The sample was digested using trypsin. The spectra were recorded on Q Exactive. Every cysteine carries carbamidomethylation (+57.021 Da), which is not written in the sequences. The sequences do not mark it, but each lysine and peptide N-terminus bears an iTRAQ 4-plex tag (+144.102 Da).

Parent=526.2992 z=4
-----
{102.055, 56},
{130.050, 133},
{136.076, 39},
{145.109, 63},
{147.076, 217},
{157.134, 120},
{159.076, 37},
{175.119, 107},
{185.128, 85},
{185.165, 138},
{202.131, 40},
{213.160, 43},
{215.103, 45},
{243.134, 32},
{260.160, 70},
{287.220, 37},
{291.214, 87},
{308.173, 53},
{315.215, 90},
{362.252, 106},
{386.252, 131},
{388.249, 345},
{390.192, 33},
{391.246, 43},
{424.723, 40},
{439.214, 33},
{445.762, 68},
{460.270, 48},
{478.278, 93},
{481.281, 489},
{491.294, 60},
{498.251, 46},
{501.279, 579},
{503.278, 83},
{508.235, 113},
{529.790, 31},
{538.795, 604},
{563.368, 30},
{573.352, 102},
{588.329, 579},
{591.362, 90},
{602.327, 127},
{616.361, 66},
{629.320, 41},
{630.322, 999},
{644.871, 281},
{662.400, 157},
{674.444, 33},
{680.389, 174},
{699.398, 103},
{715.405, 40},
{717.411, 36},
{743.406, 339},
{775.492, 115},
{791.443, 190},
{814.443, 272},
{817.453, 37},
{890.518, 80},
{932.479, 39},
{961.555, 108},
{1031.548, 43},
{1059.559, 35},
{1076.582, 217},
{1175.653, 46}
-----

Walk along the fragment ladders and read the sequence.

Precursor: m/z 526.2992; charge: 4+; neutral mass: 2101.168 Da.

Reading the y ions from the C-terminus, with water plus a proton (19.018) as the start:
y1 175.119: +156.101 = R
y? 674.444: +499.325 = residues left unassigned
y? 775.492: +101.048 = T
y? 890.518: +115.026 = D
y? 961.555: +71.037 = A
y? 1076.582: +115.027 = D
y? 1175.653: +99.071 = V
Subtracting the last y ion from MH+: 926.52 = residues left unassigned

b ions: N-terminus first, starting mass one proton (1.007):
b1 202.131: +201.124 = G with the terminal +144.10
b2 315.215: +113.084 = L/I
b3 386.252: +71.037 = A
b4 501.279: +115.027 = D
b5 630.322: +129.043 = E
b6 743.406: +113.084 = L/I
b7 814.443: +71.037 = A

Joining the ladders at b 814.443 and y 1175.653: 113.09 = L/I

Partial sequence: GLADELALVDADT(499.325 Da)R. Leu and Ile weigh the same, so both are written L.

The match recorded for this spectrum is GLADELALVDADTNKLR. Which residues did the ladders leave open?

499.325 Da is NK(+144.10)L, whose residues add up to 499.324.
Calculated mass 2101.162 Da; observed 2101.168 Da.

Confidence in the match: 99%
Ions assigned: [(102.06, "Imm-E"), (145.11, "tag ion"), (157.13, "int(LA-CO)"), (175.12, "y1"), (185.13, "int(LA)"), (185.17, "int(LV-CO)"), (202.13, "b1"), (213.16, "int(LV)"), (215.10, "int(VD)"), (243.13, "int(EL)"), (287.22, "a2"), (315.22, "b2"), (386.25, "b3"), (388.25, "y5^2+"), (445.76, "y6^2+"), (481.28, "y7^2+"), (501.28, "b4"), (529.79, "y8-H2O^2+"), (538.80, "y8^2+"), (588.33, "y9^2+"), (602.33, "a5"), (630.32, "b5"), (644.87, "y10^2+"), (674.44, "y4"), (680.39, "y11^2+"), (743.41, "b6"), (775.49, "y5"), (814.44, "b7"), (890.52, "y6"), (961.56, "y7"), (1059.56, "y8-NH3"), (1076.58, "y8"), (1175.65, "y9")]